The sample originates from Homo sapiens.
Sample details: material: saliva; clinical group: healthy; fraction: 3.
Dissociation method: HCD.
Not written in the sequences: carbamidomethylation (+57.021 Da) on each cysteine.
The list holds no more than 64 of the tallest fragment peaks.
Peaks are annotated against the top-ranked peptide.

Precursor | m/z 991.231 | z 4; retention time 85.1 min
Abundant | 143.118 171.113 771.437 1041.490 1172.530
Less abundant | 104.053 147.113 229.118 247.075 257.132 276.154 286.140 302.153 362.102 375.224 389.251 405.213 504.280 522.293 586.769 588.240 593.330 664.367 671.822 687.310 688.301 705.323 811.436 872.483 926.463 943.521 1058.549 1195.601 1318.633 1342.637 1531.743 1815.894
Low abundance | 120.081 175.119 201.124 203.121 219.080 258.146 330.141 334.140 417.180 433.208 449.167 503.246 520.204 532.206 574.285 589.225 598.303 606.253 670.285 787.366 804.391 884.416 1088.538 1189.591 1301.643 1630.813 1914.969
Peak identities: 175.119 = y1; 389.251 = y3; 504.280 = y4; 771.437 = y7; 872.483 = y8; 943.521 = y9; 1058.549 = y10; 1189.591 = y11; 1318.633 = y12; 1531.743 = y14; 1630.813 = y15; 1815.894 = y17; 1914.969 = y18; 302.153 = b2; 286.140 = internal GID; 330.141 = internal SNQ; 405.213 = internal KEF; 104.053 = M immonium; 120.081 = F immonium
Plausible peptides: {"(ac)-MKKNHEEEM(ox)KEFSNQVVGQVNVEMDATPGIDLTR": "70%", "(ac)-M(ox)KKNHEEEMKEFSNQVVGQVNVEMDATPGIDLTR": "20%"}
The site of the modification is ambiguous.
Protein: Keratin, type I cytoskeletal 13 (KRT13, P13646)
Location: 239-272
Neutral mass: 3960.895 Da